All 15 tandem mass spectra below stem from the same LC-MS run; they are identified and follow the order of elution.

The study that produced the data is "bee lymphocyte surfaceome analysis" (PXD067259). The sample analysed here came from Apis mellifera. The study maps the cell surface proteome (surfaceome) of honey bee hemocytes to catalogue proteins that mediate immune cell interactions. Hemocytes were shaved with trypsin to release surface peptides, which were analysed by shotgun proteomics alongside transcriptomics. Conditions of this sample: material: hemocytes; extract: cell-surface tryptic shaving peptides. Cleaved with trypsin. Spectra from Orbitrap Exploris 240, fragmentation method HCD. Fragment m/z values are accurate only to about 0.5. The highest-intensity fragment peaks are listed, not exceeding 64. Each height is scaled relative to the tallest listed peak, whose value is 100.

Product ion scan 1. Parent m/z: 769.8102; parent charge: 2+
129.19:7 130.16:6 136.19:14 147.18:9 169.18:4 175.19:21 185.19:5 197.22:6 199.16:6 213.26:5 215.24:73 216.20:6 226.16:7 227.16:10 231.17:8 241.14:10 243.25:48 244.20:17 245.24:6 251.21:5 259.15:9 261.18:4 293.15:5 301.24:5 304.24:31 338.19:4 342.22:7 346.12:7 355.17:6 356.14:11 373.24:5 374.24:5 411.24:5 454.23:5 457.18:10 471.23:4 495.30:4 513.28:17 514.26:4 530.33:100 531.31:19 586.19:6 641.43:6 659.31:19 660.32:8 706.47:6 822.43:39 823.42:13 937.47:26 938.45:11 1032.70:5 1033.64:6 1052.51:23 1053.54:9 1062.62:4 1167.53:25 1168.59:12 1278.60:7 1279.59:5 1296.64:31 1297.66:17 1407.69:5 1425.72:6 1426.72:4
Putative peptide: LEEDDDYEPEER
Estimated probability: 0.99
Theoretical neutral mass: 1537.6056 Da
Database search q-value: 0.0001
Peak identities:
136.19	immonium Y
175.19	y1
215.24	a2
226.16	b2-NH3
243.25	b2
304.24	y2
355.17	b3-NH3
513.28	y4-NH3
514.26	y4-NH3 iso1
530.33	y4
531.31	y4 iso1
641.43	y5-H2O
659.31	y5
660.32	y5 iso1
822.43	y6
823.42	y6 iso1
937.47	y7
938.45	y7 iso1
1052.51	y8
1053.54	y8 iso1
1167.53	y9
1168.59	y9 iso1
1278.60	y10-H2O
1296.64	y10
1297.66	y10 iso1
1407.69	y11-H2O
1425.72	y11
1426.72	y11 iso1

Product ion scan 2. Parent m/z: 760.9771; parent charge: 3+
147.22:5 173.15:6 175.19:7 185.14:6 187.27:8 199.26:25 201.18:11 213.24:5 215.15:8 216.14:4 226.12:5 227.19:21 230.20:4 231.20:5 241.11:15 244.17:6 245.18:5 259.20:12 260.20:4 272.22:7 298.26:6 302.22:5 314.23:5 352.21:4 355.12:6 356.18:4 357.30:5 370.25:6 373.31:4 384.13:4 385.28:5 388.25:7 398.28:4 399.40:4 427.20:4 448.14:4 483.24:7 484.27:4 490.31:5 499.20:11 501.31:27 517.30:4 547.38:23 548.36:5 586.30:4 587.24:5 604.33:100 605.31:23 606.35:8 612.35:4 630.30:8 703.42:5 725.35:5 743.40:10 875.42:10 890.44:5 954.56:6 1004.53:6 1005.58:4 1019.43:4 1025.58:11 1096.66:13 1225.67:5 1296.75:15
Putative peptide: LDGGGTEMEEEEEDGVGGGNSGR
Estimated probability: 0.99
Theoretical neutral mass: 2279.9084 Da
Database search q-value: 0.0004
Organism: Apis mellifera
Peak identities:
175.19	y1
201.18	a2
215.15	y2-NH3
302.22	y3-NH3
352.21	y8++
483.24	b6-H2O
490.31	y5
501.31	b6
547.38	y6
548.36	y6 iso1
586.30	y7-H2O
604.33	y7
605.31	y7 iso1
612.35	b7-H2O
630.30	b7
703.42	y8
743.40	b8-H2O or y9-NH3
875.42	y10
890.44	b9
1004.53	y11
1005.58	y11 iso1
1019.43	b10
1025.58	b21++

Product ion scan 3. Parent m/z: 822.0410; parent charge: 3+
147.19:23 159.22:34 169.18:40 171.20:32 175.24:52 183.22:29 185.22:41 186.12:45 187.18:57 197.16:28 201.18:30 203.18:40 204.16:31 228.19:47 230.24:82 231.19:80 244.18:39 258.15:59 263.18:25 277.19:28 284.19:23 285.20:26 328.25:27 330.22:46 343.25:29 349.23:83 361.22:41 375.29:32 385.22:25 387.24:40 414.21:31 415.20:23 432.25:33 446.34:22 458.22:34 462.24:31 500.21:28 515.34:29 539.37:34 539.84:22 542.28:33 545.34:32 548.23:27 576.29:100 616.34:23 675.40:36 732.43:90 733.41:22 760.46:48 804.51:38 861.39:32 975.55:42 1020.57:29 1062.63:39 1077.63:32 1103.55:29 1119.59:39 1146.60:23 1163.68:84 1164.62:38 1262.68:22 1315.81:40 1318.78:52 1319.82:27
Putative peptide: TEVQDTNGEEVVTSNEGVGTNER
Estimated probability: 0.99
Theoretical neutral mass: 2463.0997 Da
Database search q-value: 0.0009
Organism: Apis mellifera
Peak identities:
175.24	y1
203.18	a2
330.22	b3
458.22	b4
576.29	y5
675.40	y6
732.43	y7
733.41	y7 iso1
861.39	y8
975.55	y9
1062.63	y10
1103.55	b10
1146.60	y11-NH3
1163.68	y11
1164.62	y11 iso1
1262.68	y12

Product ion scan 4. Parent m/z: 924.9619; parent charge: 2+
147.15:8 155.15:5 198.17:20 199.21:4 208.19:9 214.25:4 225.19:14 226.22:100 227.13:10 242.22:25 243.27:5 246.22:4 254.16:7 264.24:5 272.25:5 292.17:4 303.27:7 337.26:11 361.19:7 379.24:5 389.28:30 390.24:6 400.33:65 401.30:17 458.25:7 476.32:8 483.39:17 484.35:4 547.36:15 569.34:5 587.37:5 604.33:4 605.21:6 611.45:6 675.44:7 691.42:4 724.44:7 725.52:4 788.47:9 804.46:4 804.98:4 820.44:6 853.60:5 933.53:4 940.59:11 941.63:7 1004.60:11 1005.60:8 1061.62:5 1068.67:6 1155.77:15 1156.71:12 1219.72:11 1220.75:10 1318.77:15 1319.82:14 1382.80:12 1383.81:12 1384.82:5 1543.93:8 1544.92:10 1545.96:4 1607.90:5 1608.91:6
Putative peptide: LQPQYSQSELQM(+15.99)PGVK
Estimated probability: 0.99
Theoretical neutral mass: 1847.9087 Da
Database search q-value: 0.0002
Organism: Apis mellifera
Peak identities:
147.15	y1
214.25	a2
225.19	b2-NH3
242.22	b2
246.22	y2
303.27	y3
400.33	y4
401.30	y4 iso1
547.36	y5
675.44	y6
788.47	y7
804.46	y14++
1004.60	y9
1005.60	y9 iso1
1061.62	b9
1219.72	y11
1220.75	y11 iso1
1382.80	y12
1383.81	y12 iso1
1607.90	y14

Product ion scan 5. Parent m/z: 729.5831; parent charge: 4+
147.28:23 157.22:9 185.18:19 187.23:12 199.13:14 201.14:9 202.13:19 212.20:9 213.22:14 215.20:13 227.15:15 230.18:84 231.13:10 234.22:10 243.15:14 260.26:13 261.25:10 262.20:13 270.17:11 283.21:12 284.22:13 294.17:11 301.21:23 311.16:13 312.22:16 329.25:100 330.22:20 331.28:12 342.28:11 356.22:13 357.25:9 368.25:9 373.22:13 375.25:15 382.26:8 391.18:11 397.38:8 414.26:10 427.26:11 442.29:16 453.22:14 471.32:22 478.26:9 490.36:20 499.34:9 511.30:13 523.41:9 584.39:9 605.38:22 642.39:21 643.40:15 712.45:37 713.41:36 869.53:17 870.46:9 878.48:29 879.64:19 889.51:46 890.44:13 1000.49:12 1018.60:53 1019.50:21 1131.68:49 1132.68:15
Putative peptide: RPATTDLNHDNWDDEEKPEEAGTFK
Estimated probability: 0.90
Theoretical neutral mass: 2914.3006 Da
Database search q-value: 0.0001
Organism: Apis mellifera
Peak identities:
147.28	y1
294.17	y2
499.34	a5 or y13+++
523.41	y5
642.39	b6
712.45	b18+++
869.53	b8
870.46	b8 iso1
878.48	y8
879.64	y8 iso1

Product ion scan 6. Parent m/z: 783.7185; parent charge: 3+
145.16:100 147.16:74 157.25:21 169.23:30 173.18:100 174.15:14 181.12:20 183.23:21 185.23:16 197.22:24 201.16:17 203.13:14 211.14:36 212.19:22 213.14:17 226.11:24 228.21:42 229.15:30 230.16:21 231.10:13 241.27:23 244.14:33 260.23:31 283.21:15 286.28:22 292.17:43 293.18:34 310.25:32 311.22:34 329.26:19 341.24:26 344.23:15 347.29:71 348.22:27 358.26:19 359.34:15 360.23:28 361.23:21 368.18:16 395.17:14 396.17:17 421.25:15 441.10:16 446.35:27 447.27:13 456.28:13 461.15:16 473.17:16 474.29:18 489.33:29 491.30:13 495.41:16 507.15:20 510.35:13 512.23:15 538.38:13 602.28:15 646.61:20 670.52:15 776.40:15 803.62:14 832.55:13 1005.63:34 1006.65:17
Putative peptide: TAINNETENNDKTEESIVSIK
Estimated probability: 0.90
Theoretical neutral mass: 2348.1343 Da
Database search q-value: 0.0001
Organism: Apis mellifera
Peak identities:
145.16	a2
147.16	y1
173.18	b2
260.23	y2
286.28	b3
329.26	y3-H2O
347.29	y3
446.35	y4
646.61	y6
803.62	y14++
1005.63	y9
1006.65	y9 iso1

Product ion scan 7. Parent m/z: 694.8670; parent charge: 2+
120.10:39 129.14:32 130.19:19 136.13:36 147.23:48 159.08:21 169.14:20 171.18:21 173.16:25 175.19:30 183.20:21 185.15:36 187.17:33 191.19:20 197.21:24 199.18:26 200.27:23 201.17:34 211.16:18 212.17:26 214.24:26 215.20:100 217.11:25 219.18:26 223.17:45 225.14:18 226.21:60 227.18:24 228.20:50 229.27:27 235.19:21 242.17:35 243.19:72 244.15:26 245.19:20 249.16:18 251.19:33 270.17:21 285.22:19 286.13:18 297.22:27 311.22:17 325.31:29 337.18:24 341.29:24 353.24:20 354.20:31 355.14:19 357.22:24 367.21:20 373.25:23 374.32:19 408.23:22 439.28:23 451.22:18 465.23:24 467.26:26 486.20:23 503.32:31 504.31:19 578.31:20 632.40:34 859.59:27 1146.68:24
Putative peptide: LESSLNLEENIK
Estimated probability: 0.99
Theoretical neutral mass: 1387.7195 Da
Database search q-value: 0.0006
Organism: Apis mellifera
Peak identities:
129.14	y1-H2O
147.23	y1
215.20	a2
225.14	b2-H2O
242.17	y2-H2O
243.19	b2
373.25	y6++
374.32	y3
503.32	y4
632.40	y5
859.59	y7
1146.68	y10

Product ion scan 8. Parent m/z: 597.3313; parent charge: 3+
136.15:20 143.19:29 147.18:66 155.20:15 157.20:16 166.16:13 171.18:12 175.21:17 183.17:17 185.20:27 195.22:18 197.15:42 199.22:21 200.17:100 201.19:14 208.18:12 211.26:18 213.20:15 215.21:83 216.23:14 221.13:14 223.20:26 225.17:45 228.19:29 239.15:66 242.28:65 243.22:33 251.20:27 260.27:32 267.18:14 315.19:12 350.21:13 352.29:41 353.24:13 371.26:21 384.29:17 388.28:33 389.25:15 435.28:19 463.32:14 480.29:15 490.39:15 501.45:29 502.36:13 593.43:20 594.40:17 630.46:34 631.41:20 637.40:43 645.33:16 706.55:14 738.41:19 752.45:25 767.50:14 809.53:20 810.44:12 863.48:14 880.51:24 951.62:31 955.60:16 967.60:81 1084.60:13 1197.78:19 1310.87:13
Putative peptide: LQTHLLETSHEIGALK
Estimated probability: 0.99
Theoretical neutral mass: 1788.9734 Da
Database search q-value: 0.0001
Organism: Apis mellifera
Peak identities:
147.18	y1
166.16	y3++
225.17	b2-NH3
242.28	b2 or y2-H2O
251.20	y5++
260.27	y2
315.19	a3
371.26	y4-NH3
384.29	y7++
388.28	y4
463.32	b4-NH3
480.29	b4
501.45	y5
502.36	y5 iso1
593.43	b5
630.46	y6
645.33	b11++
706.55	b6
767.50	y7
955.60	y9
1084.60	y10
1197.78	y11
1310.87	y12

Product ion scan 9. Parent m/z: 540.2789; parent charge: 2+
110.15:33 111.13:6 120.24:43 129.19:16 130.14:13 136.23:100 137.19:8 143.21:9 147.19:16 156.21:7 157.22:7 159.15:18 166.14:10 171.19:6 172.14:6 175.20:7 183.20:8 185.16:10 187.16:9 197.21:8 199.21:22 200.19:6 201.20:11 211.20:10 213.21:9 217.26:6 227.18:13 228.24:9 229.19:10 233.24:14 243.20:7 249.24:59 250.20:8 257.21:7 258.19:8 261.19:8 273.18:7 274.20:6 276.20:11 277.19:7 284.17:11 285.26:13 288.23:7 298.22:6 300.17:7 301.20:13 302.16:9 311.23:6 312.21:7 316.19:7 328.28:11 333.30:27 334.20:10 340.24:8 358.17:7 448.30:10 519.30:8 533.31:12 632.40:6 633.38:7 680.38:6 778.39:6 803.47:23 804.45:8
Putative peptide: YIGNLADWK
Estimated probability: 0.99
Theoretical neutral mass: 1078.5447 Da
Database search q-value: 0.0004
Organism: Apis mellifera
Peak identities:
129.19	y1-H2O
147.19	y1
159.15	immonium W
249.24	a2
277.19	b2
333.30	y2
334.20	b3
448.30	y3 or b4
519.30	y4
803.47	y7
804.45	y7 iso1

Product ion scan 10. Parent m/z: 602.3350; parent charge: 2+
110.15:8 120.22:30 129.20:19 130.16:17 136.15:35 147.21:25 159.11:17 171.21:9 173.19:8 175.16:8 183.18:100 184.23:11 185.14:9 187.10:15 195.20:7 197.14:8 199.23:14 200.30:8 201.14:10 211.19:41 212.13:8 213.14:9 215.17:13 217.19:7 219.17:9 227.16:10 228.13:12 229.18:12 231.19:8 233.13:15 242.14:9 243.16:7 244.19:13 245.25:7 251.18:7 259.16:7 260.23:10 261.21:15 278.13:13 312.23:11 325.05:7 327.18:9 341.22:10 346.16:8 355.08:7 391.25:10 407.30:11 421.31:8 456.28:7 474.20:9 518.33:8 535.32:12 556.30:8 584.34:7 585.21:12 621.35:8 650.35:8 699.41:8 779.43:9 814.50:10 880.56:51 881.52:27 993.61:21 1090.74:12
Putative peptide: IPITEDQFIK
Estimated probability: 0.99
Theoretical neutral mass: 1202.6547 Da
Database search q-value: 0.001
Organism: Apis mellifera
Peak identities:
120.22	immonium F
129.20	y1-H2O
147.21	y1
183.18	a2
211.19	b2
260.23	y2
407.30	y3 or b4-H2O
518.33	y4-NH3
535.32	y4
650.35	y5
779.43	y6
880.56	y7
881.52	y7 iso1
993.61	y8
1090.74	y9

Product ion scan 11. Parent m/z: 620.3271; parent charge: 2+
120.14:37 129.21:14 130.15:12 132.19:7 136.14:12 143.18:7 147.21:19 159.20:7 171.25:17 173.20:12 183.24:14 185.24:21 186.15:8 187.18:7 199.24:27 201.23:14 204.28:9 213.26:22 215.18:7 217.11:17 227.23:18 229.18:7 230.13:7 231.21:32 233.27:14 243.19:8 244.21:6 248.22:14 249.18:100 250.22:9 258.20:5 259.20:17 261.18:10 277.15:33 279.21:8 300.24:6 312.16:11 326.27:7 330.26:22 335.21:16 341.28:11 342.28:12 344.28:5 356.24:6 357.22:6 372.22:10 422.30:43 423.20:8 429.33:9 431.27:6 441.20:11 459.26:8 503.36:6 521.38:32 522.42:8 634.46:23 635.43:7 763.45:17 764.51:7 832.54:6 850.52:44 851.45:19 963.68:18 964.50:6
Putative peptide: EFLSEIVSSTK
Estimated probability: 0.99
Theoretical neutral mass: 1238.6394 Da
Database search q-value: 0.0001
Organism: Apis mellifera
Peak identities:
120.14	immonium F
129.21	y1-H2O
147.21	y1
230.13	y2-H2O
231.21	y2-NH3
248.22	y2
249.18	a2
259.20	b2-H2O
261.18	y5++
277.15	b2
335.21	y3
372.22	b3-H2O
422.30	y4
423.20	y4 iso1
459.26	b4-H2O
503.36	y5-H2O
521.38	y5
522.42	y5 iso1
634.46	y6
635.43	y6 iso1
763.45	y7
764.51	y7 iso1
832.54	y8-H2O
850.52	y8
851.45	y8 iso1
963.68	y9
964.50	y9 iso1

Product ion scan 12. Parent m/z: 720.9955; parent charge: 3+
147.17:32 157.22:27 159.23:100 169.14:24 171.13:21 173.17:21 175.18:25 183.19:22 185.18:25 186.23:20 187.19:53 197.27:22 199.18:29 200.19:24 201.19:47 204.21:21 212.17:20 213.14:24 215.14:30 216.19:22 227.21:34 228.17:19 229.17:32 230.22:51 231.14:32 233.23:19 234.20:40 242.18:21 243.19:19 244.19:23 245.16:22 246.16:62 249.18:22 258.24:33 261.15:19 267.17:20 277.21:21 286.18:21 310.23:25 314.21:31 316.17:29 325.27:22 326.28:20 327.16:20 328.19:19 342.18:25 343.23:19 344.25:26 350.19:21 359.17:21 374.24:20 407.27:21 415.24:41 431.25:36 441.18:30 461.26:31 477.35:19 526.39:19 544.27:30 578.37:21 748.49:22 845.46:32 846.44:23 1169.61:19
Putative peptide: DAEDLYWVSDGSNTFNISK
Estimated probability: 0.90
Theoretical neutral mass: 2159.9647 Da
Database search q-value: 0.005
Organism: Apis mellifera
Peak identities:
147.17	y1
159.23	immonium W
169.14	b2-H2O
187.19	b2
234.20	y2
316.17	b3
431.25	b4
461.26	y4
544.27	b5
1169.61	y11

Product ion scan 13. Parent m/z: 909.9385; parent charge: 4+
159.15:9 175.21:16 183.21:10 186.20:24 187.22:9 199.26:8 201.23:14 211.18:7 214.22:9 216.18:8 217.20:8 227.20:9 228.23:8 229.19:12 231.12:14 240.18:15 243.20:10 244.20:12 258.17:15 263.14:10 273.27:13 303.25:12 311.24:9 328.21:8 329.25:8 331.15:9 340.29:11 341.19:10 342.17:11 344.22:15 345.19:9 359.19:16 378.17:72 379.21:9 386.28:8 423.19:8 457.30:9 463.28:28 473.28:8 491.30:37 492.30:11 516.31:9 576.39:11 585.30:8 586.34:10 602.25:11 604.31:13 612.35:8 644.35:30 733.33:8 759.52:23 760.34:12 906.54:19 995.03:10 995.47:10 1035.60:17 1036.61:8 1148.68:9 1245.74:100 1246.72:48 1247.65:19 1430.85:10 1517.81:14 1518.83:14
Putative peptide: FDDLIEQTNESENLTEQISGKPLEFDQNVQR
Estimated probability: 0.99
Theoretical neutral mass: 3635.7227 Da
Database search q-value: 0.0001
Peak identities:
175.21	y1
263.14	b2
303.25	y2
378.17	b3
379.21	b3 iso1
463.28	a4
473.28	b4-H2O
491.30	b4
492.30	b4 iso1
516.31	y4
576.39	a5
586.34	b5-H2O
604.31	b5
644.35	y5
733.33	b6
759.52	y6 or y13++
906.54	y7
995.03	y17++ or b17-H2O++
1035.60	y8
1036.61	y8 iso1
1148.68	y9
1245.74	y10
1246.72	y10 iso1
1430.85	y12
1517.81	y13

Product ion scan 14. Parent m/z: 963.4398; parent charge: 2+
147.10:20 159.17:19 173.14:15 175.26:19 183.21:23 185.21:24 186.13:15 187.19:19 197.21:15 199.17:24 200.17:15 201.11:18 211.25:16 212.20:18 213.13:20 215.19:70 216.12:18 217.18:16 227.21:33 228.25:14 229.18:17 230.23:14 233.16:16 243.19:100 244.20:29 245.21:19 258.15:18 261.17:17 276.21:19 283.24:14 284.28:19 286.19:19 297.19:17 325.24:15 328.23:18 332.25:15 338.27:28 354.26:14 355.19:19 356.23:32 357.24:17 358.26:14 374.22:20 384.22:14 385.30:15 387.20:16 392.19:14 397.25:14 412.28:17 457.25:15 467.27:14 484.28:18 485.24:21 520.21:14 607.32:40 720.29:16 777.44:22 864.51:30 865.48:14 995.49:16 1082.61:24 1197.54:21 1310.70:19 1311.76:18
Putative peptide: ELLEMLDSMSGLSDEEK
Estimated probability: 0.99
Theoretical neutral mass: 1924.8646 Da
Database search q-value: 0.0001
Organism: Apis mellifera
Peak identities:
147.10	y1
215.19	a2
243.19	b2
258.15	y2-H2O
276.21	y2
328.23	a3
338.27	b3-H2O
356.23	b3
387.20	y3-H2O
457.25	a4
467.27	b4-H2O
485.24	b4
520.21	y4
607.32	y5
720.29	y6
777.44	y7
864.51	y8
865.48	y8 iso1
995.49	y9
1082.61	y10
1197.54	y11
1310.70	y12
1311.76	y12 iso1

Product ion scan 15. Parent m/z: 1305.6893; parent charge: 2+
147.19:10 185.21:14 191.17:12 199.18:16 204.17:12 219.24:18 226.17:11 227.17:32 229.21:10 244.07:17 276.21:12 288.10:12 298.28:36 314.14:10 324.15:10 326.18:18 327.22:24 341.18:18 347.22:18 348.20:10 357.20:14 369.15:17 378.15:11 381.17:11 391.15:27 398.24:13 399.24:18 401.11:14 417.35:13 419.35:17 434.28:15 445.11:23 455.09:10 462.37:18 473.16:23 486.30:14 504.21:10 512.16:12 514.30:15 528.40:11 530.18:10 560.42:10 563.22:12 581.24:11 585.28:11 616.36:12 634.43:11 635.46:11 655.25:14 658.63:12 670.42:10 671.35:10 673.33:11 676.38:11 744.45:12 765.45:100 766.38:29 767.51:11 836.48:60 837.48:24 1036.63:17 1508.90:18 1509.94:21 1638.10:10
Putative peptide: IIAFQDTAIEPIDFSIAPSFSISK
Estimated probability: 0.99
Theoretical neutral mass: 2609.3629 Da
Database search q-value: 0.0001
Organism: Apis mellifera
Peak identities:
147.19	y1
199.18	a2
227.17	b2
298.28	b3
347.22	y3
417.35	a4
434.28	y4
581.24	y5
670.42	b6-H2O
671.35	b6-NH3
765.45	y7
766.38	y7 iso1
836.48	y8
837.48	y8 iso1
1036.63	y10
1508.90	y14